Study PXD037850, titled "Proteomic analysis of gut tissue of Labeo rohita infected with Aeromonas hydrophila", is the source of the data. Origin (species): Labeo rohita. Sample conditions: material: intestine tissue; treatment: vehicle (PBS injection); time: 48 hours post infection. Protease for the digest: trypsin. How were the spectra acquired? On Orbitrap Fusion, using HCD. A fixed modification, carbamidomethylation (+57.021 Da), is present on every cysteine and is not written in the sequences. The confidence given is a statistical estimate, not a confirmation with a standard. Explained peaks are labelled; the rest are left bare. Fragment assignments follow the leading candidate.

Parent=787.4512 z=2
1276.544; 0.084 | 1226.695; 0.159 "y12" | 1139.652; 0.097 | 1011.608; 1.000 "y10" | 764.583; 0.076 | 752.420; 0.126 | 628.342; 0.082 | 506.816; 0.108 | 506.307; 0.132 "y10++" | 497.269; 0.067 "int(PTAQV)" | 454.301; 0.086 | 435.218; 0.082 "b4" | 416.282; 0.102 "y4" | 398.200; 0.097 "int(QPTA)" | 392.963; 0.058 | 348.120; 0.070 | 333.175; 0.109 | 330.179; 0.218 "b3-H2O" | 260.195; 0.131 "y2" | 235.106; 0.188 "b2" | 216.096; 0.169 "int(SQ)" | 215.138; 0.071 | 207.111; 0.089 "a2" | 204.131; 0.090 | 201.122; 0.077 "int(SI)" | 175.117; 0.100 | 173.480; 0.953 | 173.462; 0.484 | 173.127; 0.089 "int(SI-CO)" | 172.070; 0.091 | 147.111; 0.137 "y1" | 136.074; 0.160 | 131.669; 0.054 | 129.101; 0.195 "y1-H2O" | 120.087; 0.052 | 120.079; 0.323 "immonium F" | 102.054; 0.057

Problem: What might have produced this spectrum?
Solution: FSISQPTAQVVGVLK
Conf.: almost certain, 99%

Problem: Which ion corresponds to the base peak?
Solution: m/z 1011.608: y10, the last 10 residues (PTAQVVGVLK), charge 1+.

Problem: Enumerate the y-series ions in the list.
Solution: y1, y2, y4, y10 and y12.

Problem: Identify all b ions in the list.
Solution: b2 and b4.

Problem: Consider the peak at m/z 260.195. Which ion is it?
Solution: It is y2 at m/z 260.195: the last 2 residues (LK), charge 1+.